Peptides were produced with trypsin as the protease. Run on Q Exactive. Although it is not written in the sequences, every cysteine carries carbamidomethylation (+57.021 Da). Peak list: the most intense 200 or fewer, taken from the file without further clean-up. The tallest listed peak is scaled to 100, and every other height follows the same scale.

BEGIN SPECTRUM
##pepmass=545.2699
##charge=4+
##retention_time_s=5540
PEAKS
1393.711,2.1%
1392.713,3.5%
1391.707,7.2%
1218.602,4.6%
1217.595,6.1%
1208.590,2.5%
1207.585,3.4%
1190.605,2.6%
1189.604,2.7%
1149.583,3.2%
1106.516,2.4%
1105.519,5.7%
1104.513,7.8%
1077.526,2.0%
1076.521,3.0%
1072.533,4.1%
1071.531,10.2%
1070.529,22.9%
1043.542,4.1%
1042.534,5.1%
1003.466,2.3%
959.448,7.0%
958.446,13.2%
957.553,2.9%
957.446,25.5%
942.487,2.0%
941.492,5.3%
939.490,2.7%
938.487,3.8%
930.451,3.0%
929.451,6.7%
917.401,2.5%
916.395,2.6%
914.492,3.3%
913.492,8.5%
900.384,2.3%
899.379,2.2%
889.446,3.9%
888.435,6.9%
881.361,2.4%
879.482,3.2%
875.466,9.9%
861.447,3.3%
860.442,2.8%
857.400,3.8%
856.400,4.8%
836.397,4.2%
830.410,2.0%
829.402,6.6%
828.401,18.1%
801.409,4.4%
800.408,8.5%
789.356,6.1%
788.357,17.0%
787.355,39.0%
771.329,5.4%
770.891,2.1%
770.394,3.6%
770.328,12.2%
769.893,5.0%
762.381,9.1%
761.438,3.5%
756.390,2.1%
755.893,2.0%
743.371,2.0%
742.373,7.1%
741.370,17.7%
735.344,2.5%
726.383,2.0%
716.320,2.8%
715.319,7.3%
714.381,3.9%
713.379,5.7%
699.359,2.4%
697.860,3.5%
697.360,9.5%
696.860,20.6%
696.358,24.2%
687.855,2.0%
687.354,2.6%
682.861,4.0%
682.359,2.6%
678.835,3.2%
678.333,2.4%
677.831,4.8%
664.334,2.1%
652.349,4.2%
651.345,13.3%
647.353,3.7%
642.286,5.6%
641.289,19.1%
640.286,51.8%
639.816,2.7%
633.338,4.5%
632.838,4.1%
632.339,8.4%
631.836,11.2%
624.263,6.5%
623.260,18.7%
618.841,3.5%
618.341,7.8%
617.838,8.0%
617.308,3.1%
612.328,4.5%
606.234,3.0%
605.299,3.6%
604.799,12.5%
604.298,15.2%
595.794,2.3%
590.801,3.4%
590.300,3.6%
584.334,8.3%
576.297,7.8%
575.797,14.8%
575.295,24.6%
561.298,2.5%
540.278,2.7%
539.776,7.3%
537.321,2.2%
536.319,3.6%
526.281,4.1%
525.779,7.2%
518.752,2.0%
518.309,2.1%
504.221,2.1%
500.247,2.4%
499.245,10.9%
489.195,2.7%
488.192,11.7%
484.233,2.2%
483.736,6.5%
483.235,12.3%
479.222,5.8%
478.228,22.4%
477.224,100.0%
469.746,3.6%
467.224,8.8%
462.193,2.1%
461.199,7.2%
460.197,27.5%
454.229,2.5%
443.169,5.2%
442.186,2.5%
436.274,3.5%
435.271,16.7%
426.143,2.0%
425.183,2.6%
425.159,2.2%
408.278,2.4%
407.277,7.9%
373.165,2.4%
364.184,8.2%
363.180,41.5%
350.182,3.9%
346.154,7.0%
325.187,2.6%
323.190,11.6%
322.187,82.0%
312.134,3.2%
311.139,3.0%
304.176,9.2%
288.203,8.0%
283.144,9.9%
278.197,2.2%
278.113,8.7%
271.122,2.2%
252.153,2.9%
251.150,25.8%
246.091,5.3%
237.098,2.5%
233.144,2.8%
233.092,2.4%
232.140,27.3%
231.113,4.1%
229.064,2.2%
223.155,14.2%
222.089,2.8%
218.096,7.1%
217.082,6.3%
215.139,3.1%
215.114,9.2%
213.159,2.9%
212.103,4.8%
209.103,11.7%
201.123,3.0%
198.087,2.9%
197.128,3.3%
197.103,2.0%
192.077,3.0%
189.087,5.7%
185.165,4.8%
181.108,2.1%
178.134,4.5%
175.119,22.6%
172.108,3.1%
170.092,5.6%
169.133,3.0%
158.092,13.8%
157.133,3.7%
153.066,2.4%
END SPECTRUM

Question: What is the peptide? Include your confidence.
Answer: LAHLTDMRPNLEFYNMGR (confidence 0.99)

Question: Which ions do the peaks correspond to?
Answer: 175.119 (y1+); 232.140 (y2+); 363.180 (y3+); 477.224 (y4+); 640.286 (y5+); 787.355 (y6+); 916.395 (y7+); 322.187 (b3+); 435.271 (b4+); 536.319 (b5+); 651.345 (b6+); 938.487 (b8+); 469.746 (b8++); 1149.583 (b10+); 575.295 (b10++); 631.836 (b11++); 1391.707 (b12+); 696.358 (b12++); 769.893 (b13++); 158.092 (y1-NH3+); 215.114 (y2-NH3+); 346.154 (y3-NH3+); 460.197 (y4-NH3+); 623.260 (y5-NH3+); 312.134 (y5-NH3++); 770.328 (y6-NH3+); 899.379 (y7-NH3+); 304.176 (b3-H2O+); 518.309 (b5-H2O+); 687.354 (b12-H2O++); 157.133 (a2+); 407.277 (a4+); 181.108 (int AH-CO); 189.087 (int TD-CO); 197.128 (int LT-H2O); 209.103 (int AH); 212.103 (int PN); 215.139 (int LT); 217.082 (int TD); 218.096 (int NM-CO); 223.155 (int HL-CO); 246.091 (int NM); 251.150 (int HL); 278.113 (int YN); 283.144 (int FY-CO); 311.139 (int FY); 325.187 (int PNL); 425.183 (int FYN); 454.229 (int PNLE); 467.224 (int HLTD); 499.245 (int MRPN); 504.221 (int TDMR); 233.144 (y2+ 13C); 252.153 (int HL 13C); 323.190 (b3+ 13C); 364.184 (y3+ 13C); 408.278 (a4+ 13C); 436.274 (b4+ 13C); 461.199 (y4-NH3+ 13C); 478.228 (y4+ 13C); 500.247 (int MRPN 13C); 537.321 (b5+ 13C); 575.797 (b10++ 13C); 576.297 (b10++ 13C2); 624.263 (y5-NH3+ 13C); 632.339 (b11++ 13C); 632.838 (b11++ 13C2); 633.338 (b11++ 13C3); 641.289 (y5+ 13C); 642.286 (y5+ 13C2); 652.349 (b6+ 13C); 687.855 (b12-H2O++ 13C); 696.860 (b12++ 13C); 697.360 (b12++ 13C2); 697.860 (b12++ 13C3); 770.394 (b13++ 13C); 770.891 (b13++ 13C2); 771.329 (y6-NH3+ 13C); 788.357 (y6+ 13C); 789.356 (y6+ 13C2); 900.384 (y7-NH3+ 13C); 917.401 (y7+ 13C); 939.490 (b8+ 13C); 1392.713 (b12+ 13C); 1393.711 (b12+ 13C2)

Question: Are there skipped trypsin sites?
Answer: No, none.

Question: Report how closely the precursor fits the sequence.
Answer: The expected m/z is 545.2700, making the error -0.2 ppm.

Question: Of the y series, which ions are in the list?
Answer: y1, y2, y3, y4, y5, y6 and y7.